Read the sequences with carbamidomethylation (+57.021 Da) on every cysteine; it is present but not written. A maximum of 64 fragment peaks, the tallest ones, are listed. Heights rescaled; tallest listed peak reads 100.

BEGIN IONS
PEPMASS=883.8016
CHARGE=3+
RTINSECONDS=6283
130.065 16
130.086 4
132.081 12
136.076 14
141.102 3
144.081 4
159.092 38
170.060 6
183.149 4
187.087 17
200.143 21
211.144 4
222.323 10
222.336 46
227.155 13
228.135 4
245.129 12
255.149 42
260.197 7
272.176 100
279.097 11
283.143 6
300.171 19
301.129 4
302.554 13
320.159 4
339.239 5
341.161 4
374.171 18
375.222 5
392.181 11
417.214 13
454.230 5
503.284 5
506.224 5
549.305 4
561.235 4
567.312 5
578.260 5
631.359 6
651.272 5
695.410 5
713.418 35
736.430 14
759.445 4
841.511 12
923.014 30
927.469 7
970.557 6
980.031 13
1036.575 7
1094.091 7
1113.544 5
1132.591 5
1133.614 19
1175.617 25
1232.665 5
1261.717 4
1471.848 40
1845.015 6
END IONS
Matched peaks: y2 = 260.197 | y3 = 375.222 | y4 = 503.284 | y6 = 713.418 | y7 = 841.511 | y8 = 970.557 | y9 = 1133.614 | y9^2 = 567.312 | y10 = 1261.717 | y10^2 = 631.359 | y12 = 1471.848 | y12^2 = 736.430 | y15 = 1845.015 | y15^2 = 923.014 | y16^2 = 980.031 | y17^2 = 1036.575 | y18^2 = 1094.091 | y19^2 = 1175.617 | b2 = 300.171 | b4 = 578.260 | y1-NH3 = 130.086 | y6-H2O = 695.410 | a2 = 272.176 | int. PL-CO = 183.149 | int. PL = 211.144 | int. LN = 228.135 | int. PF = 245.129 | int. YD = 279.097 | int. PLK = 339.239 | int. PFE = 374.171 | int. IYD = 392.181 | int. PLQD = 454.230 | int. YDLN = 506.224 | int. KYEK = 549.305 | int. PLKYEK = 759.445 | immonium Y = 136.076 | immonium W = 159.092
First choice: WIYDLNPFEPLKYEKPLQDLK (confidence 99%)
Modified residues: none
Mass error: -2.3 ppm
Matched intensity: 66%
Backbone bonds with an ion: 14 of 20
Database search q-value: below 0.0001
Protein: Peptidase M16C associated domain-containing protein (KK1_033364, A0A151RRD0)
Protein positions: 526-546
Taxon: Cajanus cajan
Neutral mass: 2648.383 Da
Order not fixed by the main ion series: W1-I2, P7-E9, P10-L11, P16-L17, L20-K21

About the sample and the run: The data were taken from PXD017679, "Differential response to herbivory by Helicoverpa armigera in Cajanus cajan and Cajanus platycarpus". Organism: Cajanus cajan. Sample conditions: material: leaf. Cleaved with trypsin. The instrument was Q Exactive HF.